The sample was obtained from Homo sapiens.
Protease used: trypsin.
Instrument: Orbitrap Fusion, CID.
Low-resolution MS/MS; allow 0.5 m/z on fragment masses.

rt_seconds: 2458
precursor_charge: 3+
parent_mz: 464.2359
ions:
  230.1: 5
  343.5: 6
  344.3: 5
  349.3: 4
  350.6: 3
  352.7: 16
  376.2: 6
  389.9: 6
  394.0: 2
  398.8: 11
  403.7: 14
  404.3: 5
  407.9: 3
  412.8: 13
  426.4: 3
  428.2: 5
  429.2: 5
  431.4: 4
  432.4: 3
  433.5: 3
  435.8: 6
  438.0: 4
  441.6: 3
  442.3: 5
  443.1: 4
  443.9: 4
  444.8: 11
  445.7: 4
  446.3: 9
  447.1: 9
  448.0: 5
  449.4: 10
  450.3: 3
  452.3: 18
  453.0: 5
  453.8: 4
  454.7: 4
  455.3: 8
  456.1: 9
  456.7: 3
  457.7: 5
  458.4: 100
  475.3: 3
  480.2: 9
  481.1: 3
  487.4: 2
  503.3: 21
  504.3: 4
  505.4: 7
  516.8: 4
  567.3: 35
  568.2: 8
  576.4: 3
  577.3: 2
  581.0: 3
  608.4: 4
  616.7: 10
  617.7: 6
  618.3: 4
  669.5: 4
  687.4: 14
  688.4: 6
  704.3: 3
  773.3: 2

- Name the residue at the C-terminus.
  The residue is arginine (R).

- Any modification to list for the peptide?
  Modified: yes (a TMT 6/10/11-plex tag on the N-terminus).

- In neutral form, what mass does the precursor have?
  First m/z − 1.00728, then × 3: 1389.686 Da.

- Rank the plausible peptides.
  (tmt)-SSVPSHSMSSR (almost certain, 98%)

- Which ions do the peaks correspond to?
  349.3 is y3, 352.7 is y6++, 376.2 is a2, 403.7 is b6-H2O++, 404.3 is b2, 412.8 is b6++, 444.8 is y8++, 456.1 is b7++, 458.4 is precursor-H2O+++, 475.3 is a3, 480.2 is y4, 481.1 is y4 iso1, 503.3 is b3, 504.3 is b3 iso1, 567.3 is y5, 568.2 is y5 iso1, 687.4 is b5, 688.4 is b5 iso1, 704.3 is y6

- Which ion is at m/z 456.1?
  m/z 456.1 = b7++; the first 7 residues (SSVPSHS), charge 2+.

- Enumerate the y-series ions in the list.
  y3, y4, y5, y6 and y8.